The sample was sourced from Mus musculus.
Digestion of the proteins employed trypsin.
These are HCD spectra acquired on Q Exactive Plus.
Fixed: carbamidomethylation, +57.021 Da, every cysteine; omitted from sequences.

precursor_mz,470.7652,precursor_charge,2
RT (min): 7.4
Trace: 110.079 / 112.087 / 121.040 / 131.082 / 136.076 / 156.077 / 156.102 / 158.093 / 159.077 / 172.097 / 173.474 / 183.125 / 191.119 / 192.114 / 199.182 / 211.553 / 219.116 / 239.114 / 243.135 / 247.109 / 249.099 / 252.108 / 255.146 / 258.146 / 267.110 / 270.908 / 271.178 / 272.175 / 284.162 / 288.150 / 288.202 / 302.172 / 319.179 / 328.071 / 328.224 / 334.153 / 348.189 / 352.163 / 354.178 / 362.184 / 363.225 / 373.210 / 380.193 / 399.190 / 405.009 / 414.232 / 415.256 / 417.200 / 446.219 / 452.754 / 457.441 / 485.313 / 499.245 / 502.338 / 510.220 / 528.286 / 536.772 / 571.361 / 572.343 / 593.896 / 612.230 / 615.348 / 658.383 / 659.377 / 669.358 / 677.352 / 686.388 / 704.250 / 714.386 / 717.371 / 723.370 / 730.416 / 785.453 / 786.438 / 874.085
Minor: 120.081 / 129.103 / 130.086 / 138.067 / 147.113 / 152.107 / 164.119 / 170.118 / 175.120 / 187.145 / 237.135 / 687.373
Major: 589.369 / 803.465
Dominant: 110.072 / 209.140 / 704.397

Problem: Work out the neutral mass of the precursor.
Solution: 939.516 Da, the result of (m/z minus 1.00728) times 2.

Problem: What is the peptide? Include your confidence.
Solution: HVDSK[hydroxyisobutyryl]LR
P(correct): 0.90

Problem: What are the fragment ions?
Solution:
175.120,y1
288.202,y2
502.338,y3
589.369,y4
704.397,y5
803.465,y6
237.135,b2
352.163,b3
158.093,y1-NH3
271.178,y2-NH3
485.313,y3-NH3
571.361,y4-H2O
572.343,y4-NH3
686.388,y5-H2O
687.373,y5-NH3
785.453,y6-H2O
786.438,y6-NH3
334.153,b3-H2O
209.140,a2
284.162,internal-SK[hydroxyisobutyryl]-H2O
302.172,internal-SK[hydroxyisobutyryl]
328.224,internal-K[hydroxyisobutyryl]L
399.190,internal-DSK[hydroxyisobutyryl]-H2O
415.256,internal-SK[hydroxyisobutyryl]L
417.200,internal-DSK[hydroxyisobutyryl]
110.072,immonium H
112.087,immonium R-NH3

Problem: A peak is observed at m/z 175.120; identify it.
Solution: The signal at m/z 175.120 corresponds to y1, namely the last residue (R), charge 1+.

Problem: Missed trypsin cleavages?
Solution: No.